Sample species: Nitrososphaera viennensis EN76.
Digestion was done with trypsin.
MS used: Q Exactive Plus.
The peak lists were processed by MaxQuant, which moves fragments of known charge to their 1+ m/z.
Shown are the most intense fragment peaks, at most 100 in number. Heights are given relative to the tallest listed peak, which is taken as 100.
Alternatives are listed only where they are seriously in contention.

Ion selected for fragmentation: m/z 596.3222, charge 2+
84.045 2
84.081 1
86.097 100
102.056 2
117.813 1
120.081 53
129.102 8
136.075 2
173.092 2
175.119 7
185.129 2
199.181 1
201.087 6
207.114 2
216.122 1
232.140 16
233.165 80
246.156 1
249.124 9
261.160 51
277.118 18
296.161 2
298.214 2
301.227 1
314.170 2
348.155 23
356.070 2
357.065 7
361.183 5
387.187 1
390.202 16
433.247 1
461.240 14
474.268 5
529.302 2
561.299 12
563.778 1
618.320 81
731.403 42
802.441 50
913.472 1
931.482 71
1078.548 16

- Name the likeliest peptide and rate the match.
  IFEALGSLEGR
Chance of being right: 99%

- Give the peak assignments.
  84.045	imm(E-H2O)
86.097	imm(L/I)
102.056	imm(E)
120.081	imm(F)
173.092	int(EA-CO)
175.119	y1+
185.129	int(AL)
201.087	int(EA)
232.140	y2+
233.165	a2+
249.124	int(FE-CO)
261.160	b2+
277.118	int(FE)
296.161	int(EAL-H2O)
314.170	int(EAL)
348.155	int(FEA)
361.183	y3+
387.187	int(GSLE)
390.202	b3+
433.247	a4+
461.240	b4+
474.268	y4+
561.299	y5+
618.320	y6+
731.403	y7+
802.441	y8+
913.472	y9-H2O+
931.482	y9+
1078.548	y10+

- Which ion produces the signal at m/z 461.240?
  The peak at m/z 461.240 is assigned to b4+, which represents the first 4 residues (IFEA), charge 1+.

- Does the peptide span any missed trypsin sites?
  There are none.

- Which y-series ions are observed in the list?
  y1, y2, y3, y4, y5, y6, y7, y8, y9 and y10.

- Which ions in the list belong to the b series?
  b2, b3 and b4.